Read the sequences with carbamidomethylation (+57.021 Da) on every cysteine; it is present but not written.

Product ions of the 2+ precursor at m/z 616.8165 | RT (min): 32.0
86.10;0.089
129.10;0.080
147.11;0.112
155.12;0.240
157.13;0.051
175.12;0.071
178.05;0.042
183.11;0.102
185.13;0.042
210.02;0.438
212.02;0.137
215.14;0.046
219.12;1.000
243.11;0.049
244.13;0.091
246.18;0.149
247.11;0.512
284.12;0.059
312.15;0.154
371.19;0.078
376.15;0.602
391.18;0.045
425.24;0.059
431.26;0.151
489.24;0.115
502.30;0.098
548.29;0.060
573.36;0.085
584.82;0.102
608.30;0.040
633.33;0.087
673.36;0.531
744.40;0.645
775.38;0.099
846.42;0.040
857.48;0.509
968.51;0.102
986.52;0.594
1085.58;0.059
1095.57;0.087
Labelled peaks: 147.11 (y1 +K), 246.18 (y2 +V), 431.26 (y4 +GQ), 502.30 (y5 +A), 673.36 (y7 +GN), 744.40 (y8 +A), 857.48 (y9 +L), 986.52 (y10 +E), 1085.58 (y11 +V), 247.11 (b2 +M[Oxidation]V), 376.15 (b3 +E), 489.24 (b4 +L), 129.10 (y1-H2O), 968.51 (y10-H2O), 183.11 (b2-CH4SO), 312.15 (b3-CH4SO), 425.24 (b4-CH4SO), 219.12 (a2), 584.82 (prec-CH4SO^2+), 608.30 (prec-NH3^2+), 157.13 (LA-CO internal), 185.13 (LA internal), 243.11 (AGN internal), 371.19 (ELAG internal), 86.10 (immonium L/I)
Best candidate: M[Oxidation]VELAGNAGQVK
Assignment confidence: 0.99
Modifications: oxidation on M1; Calculated monoisotopic mass: 1231.6231 Da; Mass error: -3.7 ppm; Residues whose order the peaks leave open: G6-N7, G9-Q10

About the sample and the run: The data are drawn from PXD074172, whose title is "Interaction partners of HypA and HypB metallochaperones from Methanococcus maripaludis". Sample source (organism): Methanococcus maripaludis. Protease used: trypsin. The instrument used was Orbitrap Fusion Lumos.